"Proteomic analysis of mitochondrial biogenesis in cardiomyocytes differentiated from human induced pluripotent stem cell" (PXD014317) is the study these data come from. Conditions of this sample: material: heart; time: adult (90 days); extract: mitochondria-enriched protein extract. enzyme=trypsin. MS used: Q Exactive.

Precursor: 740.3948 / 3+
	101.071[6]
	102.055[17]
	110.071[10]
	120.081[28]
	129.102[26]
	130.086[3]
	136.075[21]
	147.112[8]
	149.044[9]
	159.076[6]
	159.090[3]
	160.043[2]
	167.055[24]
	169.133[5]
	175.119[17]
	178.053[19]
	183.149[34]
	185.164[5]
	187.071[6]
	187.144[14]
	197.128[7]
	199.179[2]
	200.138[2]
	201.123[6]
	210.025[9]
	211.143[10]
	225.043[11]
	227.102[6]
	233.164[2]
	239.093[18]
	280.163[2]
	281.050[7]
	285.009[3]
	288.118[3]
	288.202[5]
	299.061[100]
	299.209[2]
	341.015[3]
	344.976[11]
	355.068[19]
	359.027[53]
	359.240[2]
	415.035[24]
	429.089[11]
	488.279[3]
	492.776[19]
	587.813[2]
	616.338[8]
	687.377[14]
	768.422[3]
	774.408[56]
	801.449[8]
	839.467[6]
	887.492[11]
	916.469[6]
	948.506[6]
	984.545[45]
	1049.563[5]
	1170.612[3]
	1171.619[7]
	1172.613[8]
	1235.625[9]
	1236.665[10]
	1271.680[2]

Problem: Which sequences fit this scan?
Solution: KVALEM[Oxidation]LFTGEPISAQEALR
Match probability: 0.99

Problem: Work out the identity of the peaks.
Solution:
101.071,immonium Q
102.055,immonium E
120.081,immonium F
175.119,y1
211.143,b2-NH3
288.118,internal TGE
288.202,y2
299.209,b3
359.240,y3
488.279,y4
492.776,y9 2+
616.338,y5
687.377,y6
774.408,y7
801.449,b7
887.492,y8
948.506,b8
984.545,y9
1049.563,b9
1170.612,y11
1235.625,b11